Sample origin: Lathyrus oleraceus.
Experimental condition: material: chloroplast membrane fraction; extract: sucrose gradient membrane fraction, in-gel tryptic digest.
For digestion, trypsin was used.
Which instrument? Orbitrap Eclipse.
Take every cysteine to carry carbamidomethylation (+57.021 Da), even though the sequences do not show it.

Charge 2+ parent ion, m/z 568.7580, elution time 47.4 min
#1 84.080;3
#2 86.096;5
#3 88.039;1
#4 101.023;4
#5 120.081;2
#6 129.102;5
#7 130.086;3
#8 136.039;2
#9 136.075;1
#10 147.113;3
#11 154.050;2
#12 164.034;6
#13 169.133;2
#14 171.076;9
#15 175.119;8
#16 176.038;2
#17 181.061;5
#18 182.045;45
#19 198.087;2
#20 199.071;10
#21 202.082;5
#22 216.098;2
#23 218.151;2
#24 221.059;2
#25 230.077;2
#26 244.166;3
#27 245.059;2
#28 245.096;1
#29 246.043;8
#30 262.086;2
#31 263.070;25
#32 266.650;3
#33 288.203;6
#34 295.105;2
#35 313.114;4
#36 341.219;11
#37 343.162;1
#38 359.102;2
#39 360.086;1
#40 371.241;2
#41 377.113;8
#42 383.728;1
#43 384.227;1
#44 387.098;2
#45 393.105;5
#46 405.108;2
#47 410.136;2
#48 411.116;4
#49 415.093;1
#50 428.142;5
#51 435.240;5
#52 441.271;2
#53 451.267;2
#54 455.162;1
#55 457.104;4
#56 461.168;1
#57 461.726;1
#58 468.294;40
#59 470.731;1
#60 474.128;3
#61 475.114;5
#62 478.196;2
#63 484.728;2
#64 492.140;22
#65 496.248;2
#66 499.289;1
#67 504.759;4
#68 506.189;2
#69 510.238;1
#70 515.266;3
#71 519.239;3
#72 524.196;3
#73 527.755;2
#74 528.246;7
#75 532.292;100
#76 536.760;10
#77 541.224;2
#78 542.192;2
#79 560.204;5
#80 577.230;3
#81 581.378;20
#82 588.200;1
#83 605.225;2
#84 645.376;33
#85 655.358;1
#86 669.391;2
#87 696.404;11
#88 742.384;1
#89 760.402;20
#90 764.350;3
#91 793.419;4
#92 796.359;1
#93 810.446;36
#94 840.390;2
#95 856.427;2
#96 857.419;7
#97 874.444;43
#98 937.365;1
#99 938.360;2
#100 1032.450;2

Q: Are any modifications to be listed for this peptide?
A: Reportable modification: yes; oxidation on M2 and oxidation on M7.

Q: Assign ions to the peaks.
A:
m/z 175.119: y1 +R
m/z 288.203: y2 +L
m/z 435.240: y3 +M(+15.99)
m/z 532.292: y4 +P
m/z 266.650: y4²⁺
m/z 645.376: y5 +L
m/z 760.402: y6 +D
m/z 874.444: y7 +N
m/z 263.070: b2 +DM(+15.99)
m/z 377.113: b3 +N
m/z 492.140: b4 +D
m/z 605.225: b5 +L
m/z 371.241: y3-CH4SO
m/z 468.294: y4-CH4SO
m/z 515.266: y4-NH3
m/z 581.378: y5-CH4SO
m/z 696.404: y6-CH4SO
m/z 810.446: y7-CH4SO
m/z 857.419: y7-NH3
m/z 199.071: b2-CH4SO
m/z 245.059: b2-H2O
m/z 313.114: b3-CH4SO
m/z 359.102: b3-H2O
m/z 360.086: b3-NH3
m/z 428.142: b4-CH4SO
m/z 474.128: b4-H2O
m/z 475.114: b4-NH3
m/z 541.224: b5-CH4SO
m/z 588.200: b5-NH3
m/z 88.039: a1
m/z 577.230: a5
m/z 536.760: p-CH4SO²⁺
m/z 202.082: int(ND-CO)
m/z 230.077: int(ND)
m/z 245.096: int(PM(+15.99))
m/z 262.086: int(M(+15.99)N)
m/z 343.162: int(NDL)
m/z 86.096: imm(L/I)

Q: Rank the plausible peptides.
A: DM(+15.99)NDLPM(+15.99)LR [very high]

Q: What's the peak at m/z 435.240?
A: m/z 435.240 corresponds to y3, i.e. the last 3 residues (MLR), charge 1+.

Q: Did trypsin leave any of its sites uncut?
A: Zero missed sites.

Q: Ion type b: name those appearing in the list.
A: b2, b3, b4 and b5.